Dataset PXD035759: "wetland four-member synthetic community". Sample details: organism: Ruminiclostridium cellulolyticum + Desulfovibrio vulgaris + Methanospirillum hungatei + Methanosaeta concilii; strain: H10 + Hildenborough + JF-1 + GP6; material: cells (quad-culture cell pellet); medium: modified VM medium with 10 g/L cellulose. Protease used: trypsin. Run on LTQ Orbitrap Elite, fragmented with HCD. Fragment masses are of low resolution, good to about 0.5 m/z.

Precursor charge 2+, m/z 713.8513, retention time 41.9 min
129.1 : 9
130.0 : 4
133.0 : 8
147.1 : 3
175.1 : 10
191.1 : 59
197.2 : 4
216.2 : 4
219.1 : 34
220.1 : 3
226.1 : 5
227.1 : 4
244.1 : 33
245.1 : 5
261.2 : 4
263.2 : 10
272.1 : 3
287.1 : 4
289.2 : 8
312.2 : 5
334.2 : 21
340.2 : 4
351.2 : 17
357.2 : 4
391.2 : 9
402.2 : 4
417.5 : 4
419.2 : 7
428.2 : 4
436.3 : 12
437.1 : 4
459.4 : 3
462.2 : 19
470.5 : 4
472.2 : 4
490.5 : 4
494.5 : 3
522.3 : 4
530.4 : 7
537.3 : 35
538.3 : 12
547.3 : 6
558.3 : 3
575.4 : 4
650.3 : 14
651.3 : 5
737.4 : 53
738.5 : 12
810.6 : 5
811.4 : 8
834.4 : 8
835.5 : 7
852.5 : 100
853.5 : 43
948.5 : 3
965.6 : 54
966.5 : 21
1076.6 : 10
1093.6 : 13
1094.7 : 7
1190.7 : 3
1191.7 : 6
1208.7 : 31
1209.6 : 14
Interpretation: AFDQIDSLTFNR
Probability: 0.99
Modified residues: none; Molecular formula: C63H95N17O21; Calculated monoisotopic mass: 1425.6888 Da; Error: -0.6 ppm; Matched intensity: 75%; Backbone bonds with an ion: 10 of 11; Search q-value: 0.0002; Source protein: Uncharacterized protein (Ccel_3042, B8I902); Protein's organism: Ruminiclostridium cellulolyticum; Residues the ladder does not order: A1-F2
Ion assignments:
m/z 852.5: y7
m/z 191.1: a2
m/z 965.6: y8
m/z 737.4: y6
m/z 853.5: y7+i
m/z 537.3: y4
m/z 219.1: b2
m/z 1208.7: y10
m/z 334.2: b3
m/z 966.5: y8+i
m/z 462.2: b4
m/z 650.3: y5
m/z 1209.6: y10+i
m/z 1093.6: y9
m/z 436.3: y3
m/z 538.3: y4+i
m/z 738.5: y6+i
m/z 175.1: y1
m/z 1076.6: y9-NH3
m/z 834.4: y7-H2O
m/z 289.2: y2
m/z 419.2: y3-NH3
m/z 1094.7: y9+i
m/z 651.3: y5+i
m/z 437.1: y3+i
m/z 575.4: b5
m/z 272.1: y2-NH3
m/z 1190.7: y10-H2O
m/z 558.3: b5-NH3
m/z 948.5: y8-NH3